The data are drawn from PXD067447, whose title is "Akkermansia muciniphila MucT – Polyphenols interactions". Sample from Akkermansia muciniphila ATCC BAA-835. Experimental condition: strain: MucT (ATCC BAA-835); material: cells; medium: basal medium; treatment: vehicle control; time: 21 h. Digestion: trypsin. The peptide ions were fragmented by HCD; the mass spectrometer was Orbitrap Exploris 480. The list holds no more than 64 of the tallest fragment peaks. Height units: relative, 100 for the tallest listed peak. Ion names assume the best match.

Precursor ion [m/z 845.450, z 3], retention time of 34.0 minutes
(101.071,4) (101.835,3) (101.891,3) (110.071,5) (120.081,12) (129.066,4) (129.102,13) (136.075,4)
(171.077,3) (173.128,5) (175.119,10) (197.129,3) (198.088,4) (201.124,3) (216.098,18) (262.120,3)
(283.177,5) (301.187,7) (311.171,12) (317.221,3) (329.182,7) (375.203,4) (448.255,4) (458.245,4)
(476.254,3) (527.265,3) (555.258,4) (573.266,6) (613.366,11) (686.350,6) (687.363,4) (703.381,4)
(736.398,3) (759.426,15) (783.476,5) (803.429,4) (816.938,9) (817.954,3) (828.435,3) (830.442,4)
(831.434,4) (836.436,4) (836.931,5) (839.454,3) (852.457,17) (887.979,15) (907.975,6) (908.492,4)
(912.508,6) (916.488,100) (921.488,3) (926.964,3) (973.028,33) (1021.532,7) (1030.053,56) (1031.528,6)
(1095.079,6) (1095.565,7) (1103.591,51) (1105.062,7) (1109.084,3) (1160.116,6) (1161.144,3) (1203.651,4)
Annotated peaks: 175.119 [y(1)+], 613.366 [y(5)+], 783.476 [y(7)+], 912.508 [y(8)+], 759.426 [y(13)++], 816.938 [y(14)++], 852.457 [y(15)++], 887.979 [y(16)++], 916.488 [y(17)++], 973.028 [y(18)++], 1030.053 [y(19)++], 1103.591 [y(20)++], 1160.116 [y(21)++], 129.066 [b(2)+], 216.098 [b(3)+], 329.182 [b(4)+], 476.254 [b(5)+], 703.381 [b(7)+], 831.434 [b(9)+], 907.975 [y(17)-NH3++], 1021.532 [y(19)-NH3++], 1095.079 [y(20)-NH3++], 198.088 [b(3)-H2O+], 311.171 [b(4)-H2O+], 458.245 [b(5)-H2O+], 573.266 [b(6)-NH3+], 686.350 [b(7)-NH3+], 101.071 [a(2)+], 301.187 [a(4)+], 448.255 [a(5)+], 839.454 [parent-H2O+++], 173.128 [internal SL-CO], 197.129 [internal VP], 201.124 [internal SL], 262.120 [internal FN], 375.203 [internal LFN], 120.081 [F immonium], 136.075 [Y immonium]
Likeliest peptide: GASLFNLGAADASRYKEAVPVLER
Match confidence: firm
Theoretical neutral mass: 2533.3289 Da | Matched intensity: 81% | Cleavages seen: 14 of 23 | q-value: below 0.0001 | From protein: Tetratricopeptide TPR_2 repeat protein (Amuc_0544, B2UP12) | Location: 461-484 | Organism: Akkermansia muciniphila | Order taken from the database: G1-A2, A12-K16, A18-V19, P20-E23